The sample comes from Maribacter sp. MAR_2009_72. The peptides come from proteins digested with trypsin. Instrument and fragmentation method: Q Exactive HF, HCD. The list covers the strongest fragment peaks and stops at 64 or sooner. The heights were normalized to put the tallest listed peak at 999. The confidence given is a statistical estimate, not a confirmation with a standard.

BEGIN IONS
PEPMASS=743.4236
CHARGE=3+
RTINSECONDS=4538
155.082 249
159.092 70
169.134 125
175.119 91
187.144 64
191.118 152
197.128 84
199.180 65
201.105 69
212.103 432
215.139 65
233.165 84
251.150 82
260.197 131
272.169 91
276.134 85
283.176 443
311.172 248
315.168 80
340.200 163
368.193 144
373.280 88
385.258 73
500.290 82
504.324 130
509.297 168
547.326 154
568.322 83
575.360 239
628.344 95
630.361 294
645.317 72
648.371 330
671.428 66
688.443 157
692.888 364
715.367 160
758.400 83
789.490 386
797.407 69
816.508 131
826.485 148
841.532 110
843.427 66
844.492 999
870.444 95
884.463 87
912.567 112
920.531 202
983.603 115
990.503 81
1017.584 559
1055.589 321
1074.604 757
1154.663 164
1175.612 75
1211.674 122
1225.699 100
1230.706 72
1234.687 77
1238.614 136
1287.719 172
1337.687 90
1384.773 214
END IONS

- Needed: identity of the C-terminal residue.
  K = lysine.

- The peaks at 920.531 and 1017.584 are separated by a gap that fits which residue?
  The gap comes to 97.053. The residue that fits is proline (P), residue mass 97.053.

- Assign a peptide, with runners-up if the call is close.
  KASFITPVPGGVGPMTIAMLLK, very high

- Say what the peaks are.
  b8 at 844.492, y10 at 1074.604, y9 at 1017.584, internal PGG at 212.103, y7 at 789.490, y14++ at 692.888, b6 at 648.371, b11 at 1055.589, b6-H2O at 630.361, internal PG at 155.082, internal VPGG at 311.172, y5 at 575.360, y14 at 1384.773, y8 at 920.531, y13 at 1287.719, y9++ at 509.297, b12 at 1154.663, y6 at 688.443, b5 at 547.326, b8-H2O at 826.485, internal PGGVG at 368.193, y2 at 260.197, y4 at 504.324, internal PV-CO at 169.134, b13 at 1211.674, y3 at 373.280, internal PV at 197.128, y9-H2O++ at 500.290, y12 at 1230.706, internal IT at 215.139, y3++ at 187.144